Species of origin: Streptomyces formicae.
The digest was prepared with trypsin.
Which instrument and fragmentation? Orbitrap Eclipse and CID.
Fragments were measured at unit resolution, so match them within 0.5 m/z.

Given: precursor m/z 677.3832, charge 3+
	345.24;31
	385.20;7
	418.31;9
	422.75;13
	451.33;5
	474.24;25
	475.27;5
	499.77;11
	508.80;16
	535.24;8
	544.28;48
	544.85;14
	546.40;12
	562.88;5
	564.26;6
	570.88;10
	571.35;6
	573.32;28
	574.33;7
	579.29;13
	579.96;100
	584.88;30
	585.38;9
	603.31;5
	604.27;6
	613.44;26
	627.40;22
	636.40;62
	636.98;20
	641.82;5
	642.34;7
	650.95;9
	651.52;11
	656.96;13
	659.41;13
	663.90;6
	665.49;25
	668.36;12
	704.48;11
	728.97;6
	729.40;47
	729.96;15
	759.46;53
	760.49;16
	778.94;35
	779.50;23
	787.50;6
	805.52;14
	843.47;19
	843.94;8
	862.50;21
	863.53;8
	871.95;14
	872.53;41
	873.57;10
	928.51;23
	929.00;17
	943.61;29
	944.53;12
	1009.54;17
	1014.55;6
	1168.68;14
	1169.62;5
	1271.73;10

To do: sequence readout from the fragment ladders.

The uncharged mass of the precursor at m/z 677.3832 (3+) is 2029.128 Da.

y series, C-terminal end first, starting from the mass of water plus a proton (19.018):
y? 345.24: +326.22 = possibly Y + Y
y? 474.24: +129.00 = E
y? 573.32: +99.08 = V
y? 759.46: +186.14 = W
y? 872.53: +113.07 = L/I
y? 943.61: +71.08 = A
y? 1014.55: +70.94 = A
y? 1168.68: +154.13 = a gap that could be G + P
From the last y ion to the intact peptide (MH+): 861.46 = a gap, not read here

b ions: N-terminus first, starting mass one proton (1.007):
b1 418.31: +417.30 = L/I with the terminal +304.21
b? 546.40: +128.09 = a gap that could be Q, or A + G
b? 603.31: +56.91 = G
b? 704.48: +101.17 = T
b? 805.52: +101.04 = T
b? 862.50: +56.98 = G
b? 1271.73: +409.23 = a gap, not read here

So far the sequence reads (tmtpro)-L[gap 128.09]GTTG[gap 154.13]AALWVE[gap 326.22], with masses in place of the unread parts. Mass does not tell L from I, so L stands for either.

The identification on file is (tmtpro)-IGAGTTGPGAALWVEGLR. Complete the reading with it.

The gap of 128.09 is GA, calculated 128.059.
The gap of 154.13 is PG, calculated 154.074.
The gap of 326.22 is GLR, calculated 326.207.
Peptide mass: 2029.128 Da (calculated).

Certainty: 99%
Peak assignments:
345.24 → y3
418.31 → b1
474.24 → y4
508.80 → b9++
535.24 → b10-H2O++
544.28 → b10++
546.40 → b3
570.88 → b11-H2O++
573.32 → y5
574.33 → y5 isotope
579.96 → b11++
584.88 → y11++
603.31 → b4
604.27 → y12-H2O++
613.44 → y12++
627.40 → b12-H2O++
636.40 → b12++
663.90 → y13++
704.48 → b5
729.40 → b13++
759.46 → y6
760.49 → y6 isotope
787.50 → b6-H2O
805.52 → b6
843.47 → b15++
862.50 → b7
863.53 → b7 isotope
871.95 → b16++
872.53 → y7
873.57 → y7 isotope
928.51 → b17++
943.61 → y8
944.53 → y8 isotope
1014.55 → y9
1168.68 → y11
1169.62 → y11 isotope
1271.73 → b12